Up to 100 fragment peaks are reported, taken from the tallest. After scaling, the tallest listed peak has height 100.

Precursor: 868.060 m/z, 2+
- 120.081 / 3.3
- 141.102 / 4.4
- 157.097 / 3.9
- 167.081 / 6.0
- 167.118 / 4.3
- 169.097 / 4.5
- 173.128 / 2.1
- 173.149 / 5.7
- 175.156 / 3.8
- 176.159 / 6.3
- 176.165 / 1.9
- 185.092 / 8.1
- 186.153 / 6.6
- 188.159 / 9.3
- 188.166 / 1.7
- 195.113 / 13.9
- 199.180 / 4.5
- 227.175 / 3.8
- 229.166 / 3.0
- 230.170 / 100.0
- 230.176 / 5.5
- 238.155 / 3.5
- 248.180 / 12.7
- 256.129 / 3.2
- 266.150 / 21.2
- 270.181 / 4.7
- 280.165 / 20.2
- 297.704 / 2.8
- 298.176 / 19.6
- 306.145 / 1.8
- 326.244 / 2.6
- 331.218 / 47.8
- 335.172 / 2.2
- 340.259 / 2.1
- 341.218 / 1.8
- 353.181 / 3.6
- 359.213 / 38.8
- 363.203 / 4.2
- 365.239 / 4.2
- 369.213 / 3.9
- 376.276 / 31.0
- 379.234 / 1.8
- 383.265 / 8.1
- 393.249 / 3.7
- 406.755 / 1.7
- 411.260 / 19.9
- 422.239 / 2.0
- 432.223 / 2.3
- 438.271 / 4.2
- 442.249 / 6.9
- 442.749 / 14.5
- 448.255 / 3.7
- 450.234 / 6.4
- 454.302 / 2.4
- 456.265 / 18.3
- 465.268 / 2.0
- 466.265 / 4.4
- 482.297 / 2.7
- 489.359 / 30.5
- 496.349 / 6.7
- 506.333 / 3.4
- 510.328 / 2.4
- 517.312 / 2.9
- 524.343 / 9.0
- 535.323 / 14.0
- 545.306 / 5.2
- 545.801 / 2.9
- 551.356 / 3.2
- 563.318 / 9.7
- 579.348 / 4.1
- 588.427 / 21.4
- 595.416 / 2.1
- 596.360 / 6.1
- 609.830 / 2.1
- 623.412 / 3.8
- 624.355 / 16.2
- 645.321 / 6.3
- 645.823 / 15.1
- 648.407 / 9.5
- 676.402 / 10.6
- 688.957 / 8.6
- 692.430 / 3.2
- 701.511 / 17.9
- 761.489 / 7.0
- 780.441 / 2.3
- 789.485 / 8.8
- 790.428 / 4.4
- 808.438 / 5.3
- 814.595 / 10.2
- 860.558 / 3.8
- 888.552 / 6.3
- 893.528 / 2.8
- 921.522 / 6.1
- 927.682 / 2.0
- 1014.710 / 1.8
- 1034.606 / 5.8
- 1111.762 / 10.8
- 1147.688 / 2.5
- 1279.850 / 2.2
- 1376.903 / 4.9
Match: [+229.1629]-EPPAPSLLLVLK[+229.1629]
Chance of being right: 0.99
Modifications: a TMT 6/10/11-plex tag on the N-terminus and a TMT 6/10/11-plex tag on K12 | Formula: C77[13C]8H145N15[15N]2O20 | Measured neutral mass: 1734.105 Da | Residues the ladder does not order: P3-A4
Interpreted peaks: intact tag = 230.17, int APS = 256.13, int PPA = 266.15, int PSL-H2O = 280.17, int PSL = 298.18, int LLV = 326.24, a1 = 331.22, int LLL = 340.26, int PAPS = 353.18, b1 = 359.21, int PPAP = 363.20, int APSL = 369.21, y1 = 376.28, int PSLL = 411.26, int PPAPS = 450.23, b2 = 456.27, int PAPSL = 466.27, y2 = 489.36, int PSLLL = 524.34, int PPAPSL = 563.32, int PAPSLL = 579.35, y3 = 588.43, a4 = 596.36, int PSLLLV = 623.41, b4 = 624.36, y11++ = 688.96, y4 = 701.51, a6 = 780.44, b6-H2O = 790.43, b6 = 808.44, y5 = 814.60, a7 = 893.53, b7 = 921.52, y6 = 927.68, y7 = 1014.71, b8 = 1034.61, y8 = 1111.76, b9 = 1147.69, y10 = 1279.85, y11 = 1376.90

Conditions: The sample was prepared from Rattus norvegicus. Conditions of this sample: material: whole brain. Proteolysis: trypsin. The instrument was Orbitrap Fusion, and the fragmentation method was HCD.